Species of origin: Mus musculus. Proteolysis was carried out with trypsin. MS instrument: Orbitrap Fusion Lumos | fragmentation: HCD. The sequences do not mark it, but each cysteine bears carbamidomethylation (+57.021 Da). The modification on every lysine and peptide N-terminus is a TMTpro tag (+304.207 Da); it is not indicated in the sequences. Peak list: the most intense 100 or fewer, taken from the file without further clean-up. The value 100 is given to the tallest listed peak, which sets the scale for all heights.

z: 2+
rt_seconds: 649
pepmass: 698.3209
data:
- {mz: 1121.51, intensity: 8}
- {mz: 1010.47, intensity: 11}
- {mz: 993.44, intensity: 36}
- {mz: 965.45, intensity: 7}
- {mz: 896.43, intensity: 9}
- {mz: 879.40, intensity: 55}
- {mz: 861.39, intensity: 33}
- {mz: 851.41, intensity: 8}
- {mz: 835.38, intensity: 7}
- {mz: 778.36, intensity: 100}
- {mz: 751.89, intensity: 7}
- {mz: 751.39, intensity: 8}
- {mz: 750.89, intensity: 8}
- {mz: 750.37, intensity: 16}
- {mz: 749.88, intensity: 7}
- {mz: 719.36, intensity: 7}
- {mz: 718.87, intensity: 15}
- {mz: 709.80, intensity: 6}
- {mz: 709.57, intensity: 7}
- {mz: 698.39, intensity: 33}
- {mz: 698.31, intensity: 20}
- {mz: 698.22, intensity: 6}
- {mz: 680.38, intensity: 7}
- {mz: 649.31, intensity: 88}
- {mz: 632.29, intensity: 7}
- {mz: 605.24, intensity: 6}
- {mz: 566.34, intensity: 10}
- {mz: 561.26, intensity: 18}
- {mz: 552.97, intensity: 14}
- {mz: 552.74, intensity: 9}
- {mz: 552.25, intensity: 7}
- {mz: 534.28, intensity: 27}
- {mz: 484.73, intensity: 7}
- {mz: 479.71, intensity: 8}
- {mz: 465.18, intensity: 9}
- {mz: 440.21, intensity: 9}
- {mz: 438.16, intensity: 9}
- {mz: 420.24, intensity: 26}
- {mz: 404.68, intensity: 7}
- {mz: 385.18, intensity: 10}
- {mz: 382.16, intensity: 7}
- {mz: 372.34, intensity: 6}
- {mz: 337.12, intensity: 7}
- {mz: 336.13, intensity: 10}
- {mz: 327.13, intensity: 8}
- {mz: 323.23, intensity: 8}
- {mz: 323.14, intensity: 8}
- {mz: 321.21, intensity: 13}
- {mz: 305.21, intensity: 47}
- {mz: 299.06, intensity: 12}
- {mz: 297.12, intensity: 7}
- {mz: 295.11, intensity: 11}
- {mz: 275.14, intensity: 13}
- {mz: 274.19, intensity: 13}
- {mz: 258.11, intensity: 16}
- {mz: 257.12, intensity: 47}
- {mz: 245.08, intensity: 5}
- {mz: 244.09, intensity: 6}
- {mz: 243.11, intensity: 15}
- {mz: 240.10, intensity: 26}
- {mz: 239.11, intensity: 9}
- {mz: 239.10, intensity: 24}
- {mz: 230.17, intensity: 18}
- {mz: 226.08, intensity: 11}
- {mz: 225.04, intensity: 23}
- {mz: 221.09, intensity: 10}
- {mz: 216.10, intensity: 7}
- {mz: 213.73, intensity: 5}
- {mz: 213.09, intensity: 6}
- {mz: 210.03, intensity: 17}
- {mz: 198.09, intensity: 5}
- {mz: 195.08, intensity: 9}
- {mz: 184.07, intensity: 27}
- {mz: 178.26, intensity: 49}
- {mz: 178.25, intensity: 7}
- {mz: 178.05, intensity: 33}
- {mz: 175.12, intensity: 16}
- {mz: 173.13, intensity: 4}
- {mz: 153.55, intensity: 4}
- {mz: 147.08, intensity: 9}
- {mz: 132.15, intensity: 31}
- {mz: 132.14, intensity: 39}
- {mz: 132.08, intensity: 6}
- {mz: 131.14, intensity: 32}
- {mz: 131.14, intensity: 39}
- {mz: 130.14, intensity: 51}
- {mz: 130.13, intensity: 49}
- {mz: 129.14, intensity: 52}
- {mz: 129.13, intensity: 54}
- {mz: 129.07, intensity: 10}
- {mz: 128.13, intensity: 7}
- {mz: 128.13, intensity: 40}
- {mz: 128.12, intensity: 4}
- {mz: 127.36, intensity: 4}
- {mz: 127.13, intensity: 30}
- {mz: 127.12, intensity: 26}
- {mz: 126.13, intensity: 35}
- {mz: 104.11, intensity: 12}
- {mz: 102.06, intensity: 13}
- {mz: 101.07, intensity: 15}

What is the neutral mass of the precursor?
1394.627 Da, i.e. (m/z − 1.00728) × 2.

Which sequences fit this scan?
  DNDETNQQGA (firm, 99%)

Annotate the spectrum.
- 101.07: imm Q
- 102.06: imm E
- 126.13: tag reporter
- 127.12: tag reporter
- 127.13: tag reporter
- 128.12: tag reporter
- 128.13: tag reporter
- 128.13: tag reporter
- 129.07: y2-H2O+
- 129.13: tag reporter
- 129.14: tag reporter
- 130.13: tag reporter
- 130.14: tag reporter
- 131.14: tag reporter
- 131.14: tag reporter
- 132.14: tag reporter
- 132.15: tag reporter
- 147.08: y2+
- 257.12: y3-H2O+
- 258.11: y3-NH3+
- 275.14: y3+
- 305.21: whole tag
- 385.18: y4-H2O+
- 420.24: b1+
- 534.28: b2+
- 632.29: b3-NH3+
- 649.31: b3+
- 778.36: b4+
- 851.41: a5+
- 861.39: b5-H2O+
- 879.40: b5+
- 965.45: a6+
- 993.44: b6+
- 1121.51: b7+

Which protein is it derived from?
Ubiquitin carboxyl-terminal hydrolase 39 (Usp39, Q3TIX9), residues 555 to 564.

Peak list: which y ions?
y2 and y3.

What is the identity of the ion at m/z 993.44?
The peak at m/z 993.44 belongs to b6+, i.e. the first 6 residues (DNDETN), charge 1+.